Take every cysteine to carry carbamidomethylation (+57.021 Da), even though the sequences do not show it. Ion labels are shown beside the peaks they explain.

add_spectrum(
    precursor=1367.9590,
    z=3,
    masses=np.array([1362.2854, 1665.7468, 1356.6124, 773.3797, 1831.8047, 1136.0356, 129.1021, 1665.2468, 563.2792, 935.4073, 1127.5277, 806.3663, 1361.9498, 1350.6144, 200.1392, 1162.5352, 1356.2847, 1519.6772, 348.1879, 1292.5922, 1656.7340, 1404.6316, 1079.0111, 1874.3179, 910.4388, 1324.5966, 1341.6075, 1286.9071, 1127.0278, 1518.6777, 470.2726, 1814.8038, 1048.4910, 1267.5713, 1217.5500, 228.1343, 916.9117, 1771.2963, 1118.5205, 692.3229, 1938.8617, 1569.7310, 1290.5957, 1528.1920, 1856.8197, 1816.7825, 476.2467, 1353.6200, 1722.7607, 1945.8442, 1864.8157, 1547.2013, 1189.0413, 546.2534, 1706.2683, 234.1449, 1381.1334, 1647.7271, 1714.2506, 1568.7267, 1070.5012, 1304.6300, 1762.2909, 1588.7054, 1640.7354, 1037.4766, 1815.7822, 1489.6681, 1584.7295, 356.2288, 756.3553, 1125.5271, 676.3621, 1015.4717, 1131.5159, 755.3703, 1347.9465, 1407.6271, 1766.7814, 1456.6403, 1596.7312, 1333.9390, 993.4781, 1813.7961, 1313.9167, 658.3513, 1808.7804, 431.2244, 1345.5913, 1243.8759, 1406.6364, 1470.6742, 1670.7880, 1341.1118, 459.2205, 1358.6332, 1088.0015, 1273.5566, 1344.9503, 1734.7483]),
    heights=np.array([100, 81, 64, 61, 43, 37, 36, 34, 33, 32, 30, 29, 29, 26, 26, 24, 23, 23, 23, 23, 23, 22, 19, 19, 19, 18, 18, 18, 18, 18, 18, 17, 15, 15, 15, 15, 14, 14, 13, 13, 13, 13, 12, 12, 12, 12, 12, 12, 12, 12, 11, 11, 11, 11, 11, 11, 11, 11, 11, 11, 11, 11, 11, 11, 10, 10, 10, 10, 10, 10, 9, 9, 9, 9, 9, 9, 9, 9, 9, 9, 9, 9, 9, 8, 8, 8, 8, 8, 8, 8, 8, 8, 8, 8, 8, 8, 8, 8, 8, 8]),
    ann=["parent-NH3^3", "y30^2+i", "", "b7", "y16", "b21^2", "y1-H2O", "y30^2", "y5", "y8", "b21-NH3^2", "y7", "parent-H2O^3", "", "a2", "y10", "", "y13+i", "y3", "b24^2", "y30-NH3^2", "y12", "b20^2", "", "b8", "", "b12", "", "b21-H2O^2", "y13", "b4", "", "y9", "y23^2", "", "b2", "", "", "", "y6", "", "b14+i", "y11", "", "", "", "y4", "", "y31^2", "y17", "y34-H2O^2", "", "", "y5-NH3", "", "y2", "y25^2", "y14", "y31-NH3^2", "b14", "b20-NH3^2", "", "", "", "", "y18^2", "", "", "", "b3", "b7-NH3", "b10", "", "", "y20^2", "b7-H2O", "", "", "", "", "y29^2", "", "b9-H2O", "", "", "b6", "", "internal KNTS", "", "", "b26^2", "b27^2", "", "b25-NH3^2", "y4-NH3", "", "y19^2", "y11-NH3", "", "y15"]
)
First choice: NLKNTSN[Deamidated]HTNSENLTGNSTKNPSENNQNLENESQNSK
Probability: 0.99
Monoisotopic mass: 4100.8503 Da | Error: +1.2 ppm | Share of listed intensity explained: 69% | Observed mass: 4100.855 Da

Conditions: The sample analysed here came from Borreliella burgdorferi. Experimental condition: run type: fraction series; strain: B31-5A4; extract: total proteome, high pH reversed-phase fractionation; fraction: fraction 7.